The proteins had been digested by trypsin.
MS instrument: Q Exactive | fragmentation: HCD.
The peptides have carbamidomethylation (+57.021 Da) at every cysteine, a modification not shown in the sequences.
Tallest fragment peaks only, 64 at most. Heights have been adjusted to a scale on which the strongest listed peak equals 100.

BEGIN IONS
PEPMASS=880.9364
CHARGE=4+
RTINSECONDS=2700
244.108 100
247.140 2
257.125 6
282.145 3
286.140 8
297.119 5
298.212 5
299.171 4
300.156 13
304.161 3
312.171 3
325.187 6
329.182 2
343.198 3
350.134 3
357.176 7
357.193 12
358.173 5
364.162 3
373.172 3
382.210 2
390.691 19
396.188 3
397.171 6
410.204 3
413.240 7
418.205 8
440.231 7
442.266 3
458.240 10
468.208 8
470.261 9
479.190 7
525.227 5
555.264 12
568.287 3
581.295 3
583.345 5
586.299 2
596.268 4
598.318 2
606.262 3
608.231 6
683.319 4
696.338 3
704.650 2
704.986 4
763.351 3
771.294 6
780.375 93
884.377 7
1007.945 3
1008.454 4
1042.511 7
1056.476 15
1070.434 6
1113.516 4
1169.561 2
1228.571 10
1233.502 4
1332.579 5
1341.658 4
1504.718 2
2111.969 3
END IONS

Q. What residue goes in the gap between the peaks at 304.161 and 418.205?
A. Gap 114.044: asparagine (N), residue mass 114.043.

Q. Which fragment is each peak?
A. b2 = 244.108; internal QQ = 257.125; internal GLD = 286.140; internal AII = 298.212; internal QGL = 299.171; internal LDA = 300.156; y2 = 304.161; internal VPQ = 325.187; internal LTQ = 343.198; internal GEY = 350.134; internal GLDA = 357.176; b3 = 357.193; internal TQQ = 358.173; internal PHE = 364.162; y6++ = 390.691; internal LDAI = 413.240; y3 = 418.205; b4 = 458.240; internal PHED = 479.190; y4 = 555.264; b5-H2O = 568.287; b5 = 586.299; internal PQHNE = 606.262; internal PHEDE = 608.231; y5 = 683.319; y17+++ = 704.650; y17+++ isotope = 704.986; y6-NH3 = 763.351; internal PHEDEY = 771.294; y6 = 780.375; y16++ = 1007.945; y16++ isotope = 1008.454; y8 = 1042.511; y17++ = 1056.476; y19++ = 1169.561; y10 = 1228.571; y11 = 1341.658; y12 = 1504.718

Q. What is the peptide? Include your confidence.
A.
1. GWLTQQGLDAIIIPHEDEYLGEYVPQHNER - 0.99

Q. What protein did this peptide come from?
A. Aminopeptidase P family protein (EAY46_08335, A0ABR9Z3R6), residues 34 to 63; the same sequence is also encoded elsewhere (other genes: 4).

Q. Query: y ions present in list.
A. y2, y3, y4, y5, y6, y8, y10, y11, y12, y16, y17 and y19.

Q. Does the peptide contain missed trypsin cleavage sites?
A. It has none.

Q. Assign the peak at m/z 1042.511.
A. The peak at m/z 1042.511 is y8: the last 8 residues (YVPQHNER), charge 1+.